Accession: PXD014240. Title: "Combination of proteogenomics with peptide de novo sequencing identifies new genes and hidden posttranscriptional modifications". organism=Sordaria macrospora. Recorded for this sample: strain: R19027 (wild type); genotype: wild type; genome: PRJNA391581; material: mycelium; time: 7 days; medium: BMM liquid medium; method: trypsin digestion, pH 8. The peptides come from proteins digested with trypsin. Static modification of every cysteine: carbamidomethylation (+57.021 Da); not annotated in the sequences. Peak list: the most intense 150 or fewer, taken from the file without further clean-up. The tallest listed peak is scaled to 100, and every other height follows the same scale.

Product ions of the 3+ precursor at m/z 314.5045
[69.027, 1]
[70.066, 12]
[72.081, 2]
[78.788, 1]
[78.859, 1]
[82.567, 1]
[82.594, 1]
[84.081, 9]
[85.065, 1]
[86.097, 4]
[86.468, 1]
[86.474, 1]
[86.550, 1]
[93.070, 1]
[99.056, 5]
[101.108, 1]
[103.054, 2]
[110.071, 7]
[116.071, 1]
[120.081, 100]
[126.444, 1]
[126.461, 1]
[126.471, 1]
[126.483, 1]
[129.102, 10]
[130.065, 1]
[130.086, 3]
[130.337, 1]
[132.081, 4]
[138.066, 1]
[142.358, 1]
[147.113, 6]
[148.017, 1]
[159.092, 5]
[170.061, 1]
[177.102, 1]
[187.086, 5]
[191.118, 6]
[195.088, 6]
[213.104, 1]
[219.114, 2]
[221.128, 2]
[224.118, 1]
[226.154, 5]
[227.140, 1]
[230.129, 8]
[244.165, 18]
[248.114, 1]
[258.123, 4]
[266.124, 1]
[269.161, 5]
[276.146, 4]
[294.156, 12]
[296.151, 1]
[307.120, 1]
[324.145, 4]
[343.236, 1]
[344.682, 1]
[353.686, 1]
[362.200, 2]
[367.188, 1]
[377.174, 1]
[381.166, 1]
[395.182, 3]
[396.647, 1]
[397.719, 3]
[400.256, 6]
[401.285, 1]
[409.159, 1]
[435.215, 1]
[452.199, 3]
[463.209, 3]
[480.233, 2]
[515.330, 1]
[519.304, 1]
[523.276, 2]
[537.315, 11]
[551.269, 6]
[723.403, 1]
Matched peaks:
- 147.113: y1
- 244.165: y2
- 343.236: y3
- 400.256: y4
- 537.315: y5
- 269.161: y5++
- 362.200: y6++
- 397.719: y7++
- 219.114: b2
- 129.102: y1-H2O
- 130.086: y1-NH3
- 226.154: y2-H2O
- 227.140: y2-NH3
- 353.686: y6-NH3++
- 191.118: a2
- 195.088: int. HG
- 230.129: int. AW-CO
- 258.123: int. AW
- 294.156: int. HGV
- 296.151: int. WH-CO
- 324.145: int. WH
- 381.166: int. WHG
- 395.182: int. AWH
- 480.233: int. WHGV
- 70.066: imm P
- 72.081: imm V
- 84.081: imm K-NH3
- 101.108: imm K
- 110.071: imm H
- 120.081: imm F
- 159.092: imm W
Call: FAWHGVPK
Conf.: 0.99
Could also be: none
Modified residues: none
Monoisotopic mass: 940.4919 Da
Protein match: mRNA N(6)-methyladenine demethylase (SMACR_03476, A0A8S8ZQA7)
Position in protein: 310-317
Organism: Sordaria macrospora
Neutral mass: 940.492 Da